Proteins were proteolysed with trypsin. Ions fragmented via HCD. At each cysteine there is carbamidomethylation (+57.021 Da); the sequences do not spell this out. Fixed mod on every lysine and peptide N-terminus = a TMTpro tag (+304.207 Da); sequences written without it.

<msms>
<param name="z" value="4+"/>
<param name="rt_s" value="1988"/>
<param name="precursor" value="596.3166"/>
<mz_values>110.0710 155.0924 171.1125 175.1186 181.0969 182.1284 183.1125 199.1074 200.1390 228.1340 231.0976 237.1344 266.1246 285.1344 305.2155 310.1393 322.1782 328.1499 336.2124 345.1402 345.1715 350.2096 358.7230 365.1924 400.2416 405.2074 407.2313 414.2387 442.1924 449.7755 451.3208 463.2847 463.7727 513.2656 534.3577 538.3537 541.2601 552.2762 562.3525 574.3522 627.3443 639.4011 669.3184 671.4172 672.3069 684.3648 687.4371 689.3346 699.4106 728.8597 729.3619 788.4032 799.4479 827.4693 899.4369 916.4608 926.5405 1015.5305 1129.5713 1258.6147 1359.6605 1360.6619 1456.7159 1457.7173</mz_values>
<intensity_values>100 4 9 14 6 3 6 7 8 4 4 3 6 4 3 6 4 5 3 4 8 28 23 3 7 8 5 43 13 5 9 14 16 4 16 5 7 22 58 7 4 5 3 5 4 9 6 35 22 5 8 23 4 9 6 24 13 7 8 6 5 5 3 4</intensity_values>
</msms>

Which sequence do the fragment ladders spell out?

The precursor, m/z 596.3166 with charge state 4+, has neutral mass 2381.237 Da.

Reading the y ions from the C-terminus, with water plus a proton (19.018) as the start:
y1 175.1186: +156.1008 = R
y3 405.2074: +230.0888 = a gap that could be E + T
y4 552.2762: +147.0688 = F
y5 689.3346: +137.0584 = H
y6 788.4032: +99.0686 = V
y7 916.4608: +128.0576 = Q
y8 1015.5305: +99.0697 = V
y9 1129.5713: +114.0408 = N
y10 1258.6147: +129.0434 = E
y11 1359.6605: +101.0458 = T
y12 1456.7159: +97.0554 = P
Difference between MH+ and the last y ion: 925.53 = unidentified residues

Starting from a proton (1.007), the b series reads from the N-terminus:
b2 463.2847: +462.2774 = a gap that could be A + S, or G + T, after taking off the terminal +304.21
b3 562.3525: +99.0678 = V
b4 699.4106: +137.0581 = H
b5 827.4693: +128.0587 = Q
b6 926.5405: +99.0712 = V

Together the steps give {462.2774}VHQVPTENVQVHF{230.0888}R, with each open stretch written as its mass.

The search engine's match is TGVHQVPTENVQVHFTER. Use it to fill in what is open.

(tmtpro)-TG weighs 462.276, for the gap of 462.2774.
TE weighs 230.090, for the gap of 230.0888.
Calculated mass 2381.241 Da; observed 2381.237 Da.

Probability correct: 99%
Peak labels: 110.0710 Imm-H; 171.1125 internal PT-CO; 175.1186 y1; 181.0969 internal PT-H2O; 199.1074 internal PT; 200.1390 internal QV-CO; 228.1340 internal QV; 231.0976 internal TE; 237.1344 internal VH; 266.1246 internal HQ; 285.1344 internal HF; 305.2155 whole tag; 310.1393 internal PTE-H2O; 328.1499 internal PTE; 345.1402 internal TEN; 345.1715 y5^2; 350.2096 b4^2; 365.1924 internal VHQ; 405.2074 y3; 414.2387 b5^2; 442.1924 internal PTEN; 463.2847 b2; 463.7727 b6^2; 534.3577 a3; 541.2601 internal PTENV; 552.2762 y4; 562.3525 b3; 627.3443 b9^2; 669.3184 internal PTENVQ; 671.4172 a4; 672.3069 y5-NH3; 684.3648 b10^2; 689.3346 y5; 699.4106 b4; 728.8597 y12^2; 729.3619 y12^2+i; 788.4032 y6; 827.4693 b5; 899.4369 y7-NH3; 916.4608 y7; 926.5405 b6; 1015.5305 y8; 1129.5713 y9; 1258.6147 y10; 1359.6605 y11; 1360.6619 y11+i; 1456.7159 y12; 1457.7173 y12+i